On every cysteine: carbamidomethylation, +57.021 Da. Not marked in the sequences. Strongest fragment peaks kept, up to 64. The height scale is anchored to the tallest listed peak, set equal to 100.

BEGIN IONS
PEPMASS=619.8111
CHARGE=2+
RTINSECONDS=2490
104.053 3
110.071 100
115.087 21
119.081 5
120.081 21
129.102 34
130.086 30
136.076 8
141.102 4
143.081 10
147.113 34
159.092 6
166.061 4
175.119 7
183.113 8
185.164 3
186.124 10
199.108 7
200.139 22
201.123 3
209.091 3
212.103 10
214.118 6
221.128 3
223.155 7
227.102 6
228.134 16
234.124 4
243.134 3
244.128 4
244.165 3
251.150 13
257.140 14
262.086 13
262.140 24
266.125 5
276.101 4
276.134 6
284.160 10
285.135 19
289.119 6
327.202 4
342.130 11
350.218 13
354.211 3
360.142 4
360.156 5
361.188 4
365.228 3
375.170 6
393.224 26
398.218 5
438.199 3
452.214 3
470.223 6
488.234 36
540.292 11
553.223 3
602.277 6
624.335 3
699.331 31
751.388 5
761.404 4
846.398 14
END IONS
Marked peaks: 147.113 [y1 +K], 262.140 [y2 +D], 488.234 [y4 +PE], 602.277 [y5 +N], 699.331 [y6 +P], 846.398 [y7 +F], 143.081 [b1 +[+43.0058]-V], 393.224 [b3 +LH], 540.292 [b4 +F], 751.388 [b6 +PN], 129.102 [y1-H2O], 130.086 [y1-NH3], 244.128 [y2-H2O], 470.223 [y4-H2O], 115.087 [a1], 365.228 [a3], 199.108 [int PE-CO], 209.091 [int PE-H2O], 212.103 [int PN], 223.155 [int LH-CO], 227.102 [int PE], 251.150 [int LH], 257.140 [int HF-CO], 285.135 [int HF], 342.130 [int PED], 398.218 [int LHF], 438.199 [int PNPE], 553.223 [int PNPED], 110.071 [immonium H], 120.081 [immonium F]
Ranked matches:
1. [+43.0058]-VLHFPNPEDK	99%
Modifications: carbamylation on the N-terminus
Calculated mass: 1237.6091 Da
Bonds covered: 7 of 9
Protein: Rab3 GTPase-activating protein catalytic subunit (RAB3GAP1, Q15042)
Protein positions: 818-827
Residues the ladder does not order: L2-H3, P7-E8

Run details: This one is from Homo sapiens. Sample conditions: clinical group: histologically normal; time: adult; material: monocytes; extract: basic reversed-phase peptide fractionation; method: basic reversed-phase fractionation, LTQ Orbitrap Velos; fraction: 10. The sample was digested using trypsin. For these spectra the fragmentation method was HCD.